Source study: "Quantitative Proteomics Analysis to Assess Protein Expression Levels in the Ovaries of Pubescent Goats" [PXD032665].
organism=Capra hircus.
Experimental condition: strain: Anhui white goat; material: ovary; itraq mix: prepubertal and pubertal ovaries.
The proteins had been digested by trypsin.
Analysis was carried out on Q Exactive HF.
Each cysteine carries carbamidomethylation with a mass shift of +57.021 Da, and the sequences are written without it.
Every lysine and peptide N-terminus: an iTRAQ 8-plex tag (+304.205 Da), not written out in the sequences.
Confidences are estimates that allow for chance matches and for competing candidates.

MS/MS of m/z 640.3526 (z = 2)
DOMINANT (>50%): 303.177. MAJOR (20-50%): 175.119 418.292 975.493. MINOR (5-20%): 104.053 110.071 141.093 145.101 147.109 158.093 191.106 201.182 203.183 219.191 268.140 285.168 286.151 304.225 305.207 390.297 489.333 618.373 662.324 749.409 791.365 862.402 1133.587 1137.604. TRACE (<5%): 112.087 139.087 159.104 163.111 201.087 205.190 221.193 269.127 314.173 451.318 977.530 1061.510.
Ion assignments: imm. M (104.05), imm. R-NH3 (112.09), y1-NH3 (158.09), y1 (175.12), internal AE (201.09), y2-NH3 (286.15), y2 (303.18), a1 (390.30), b1 (418.29), b2 (489.33), b3 (618.37), y5 (662.32), b4 (749.41), y6 (791.37), y7 (862.40), b6 (977.53)
Potential peptides:
#1 LAEMLDQR (confidence 99%)
PTMs: only the fixed ones
Formula: C47[13C]7H94N15[15N]O17S
Measured neutral mass: 1278.691 Da